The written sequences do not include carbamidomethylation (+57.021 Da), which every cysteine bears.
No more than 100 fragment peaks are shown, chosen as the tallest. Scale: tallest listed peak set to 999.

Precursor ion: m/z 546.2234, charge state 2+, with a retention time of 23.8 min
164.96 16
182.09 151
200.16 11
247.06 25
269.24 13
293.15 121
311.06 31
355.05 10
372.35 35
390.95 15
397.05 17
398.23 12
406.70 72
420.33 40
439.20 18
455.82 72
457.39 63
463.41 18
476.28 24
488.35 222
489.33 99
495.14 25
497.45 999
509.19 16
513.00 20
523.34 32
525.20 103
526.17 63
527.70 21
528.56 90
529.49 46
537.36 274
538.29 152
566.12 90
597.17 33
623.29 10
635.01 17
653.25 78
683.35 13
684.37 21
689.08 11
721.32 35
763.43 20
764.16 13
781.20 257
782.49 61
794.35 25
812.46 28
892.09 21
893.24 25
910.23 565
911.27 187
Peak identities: y2 = 311.06, y5 = 597.17, b4 = 495.14, b5 = 566.12, b6 = 653.25, b7 = 781.20, b8 = 910.23, y2-H2O = 293.15, y7-H3PO4 = 794.35, b3-H3PO4 = 269.24, b4-H3PO4 = 397.05, b7-H3PO4 = 683.35, b7-H2O = 763.43, b8-H3PO4 = 812.46, b8-NH3 = 893.24, b8-H3PO4²⁺ = 406.70, y1 or b2-H2O = 182.09, precursor-H3PO4²⁺ = 497.45, precursor-H2O²⁺ = 537.36, b8 isotope = 911.27
ID: KAS(ph)QASQEY, probability 99%
PTMs: phosphorylation on S3
Elemental formula: C42H67N12O20P
Error: -0.9 ppm
Intensity explained: 68%
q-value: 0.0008
Protein: Histone H2AX (H2ax, P27661)
Position in protein: 135-143
Measured neutral mass: 1090.432 Da
Order not fixed by the main ion series: K1-Q4

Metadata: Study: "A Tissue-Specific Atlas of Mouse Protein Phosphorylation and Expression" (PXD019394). Species: Mus musculus. Sample conditions: run type: fraction series; material: testis; extract: phosphopeptides, SCX-IMAC enrichment; fraction: 5. Proteolytic enzyme: trypsin. Run on LTQ Orbitrap, fragmented with CID. Fragment m/z values are accurate only to about 0.5.